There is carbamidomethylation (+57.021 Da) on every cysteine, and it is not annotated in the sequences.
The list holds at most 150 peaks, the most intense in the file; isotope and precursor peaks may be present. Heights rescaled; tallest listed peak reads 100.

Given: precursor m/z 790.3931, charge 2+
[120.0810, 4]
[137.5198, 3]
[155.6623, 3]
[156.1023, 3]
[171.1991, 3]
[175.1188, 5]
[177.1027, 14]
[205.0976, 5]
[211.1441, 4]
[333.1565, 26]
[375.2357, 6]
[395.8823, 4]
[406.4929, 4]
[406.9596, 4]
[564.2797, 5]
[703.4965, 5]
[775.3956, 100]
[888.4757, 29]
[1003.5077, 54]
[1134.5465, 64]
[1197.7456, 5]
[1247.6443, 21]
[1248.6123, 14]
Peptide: GFQLMDLPSTDISR - 0.99
Calculated mass: 1578.7712 Da
Error: +0.3 ppm
Backbone bonds with an ion: 8 of 13
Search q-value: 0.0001
Neutral mass: 1578.772 Da
Matched peaks: 775.3956 = y7 | 1134.5465 = y10 | 1003.5077 = y9 | 888.4757 = y8 | 333.1565 = b3 | 177.1027 = a2 | 375.2357 = y3 | 205.0976 = b2 | 175.1188 = y1 | 211.1441 = int(LP) | 120.0810 = imm(F)

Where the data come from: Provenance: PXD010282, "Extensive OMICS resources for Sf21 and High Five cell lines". Organisms in this study: Spodoptera frugiperda and Trichoplusia ni. Experimental condition: strain: High Five; material: cells; extract: tryptic peptides, high pH reversed-phase prefractionated; method: MaxQuant Andromeda peak list, HCD FTMS. Digestion of the proteins employed trypsin. Multiply charged fragments may be listed at their singly charged m/z, since the data were charge-deconvoluted.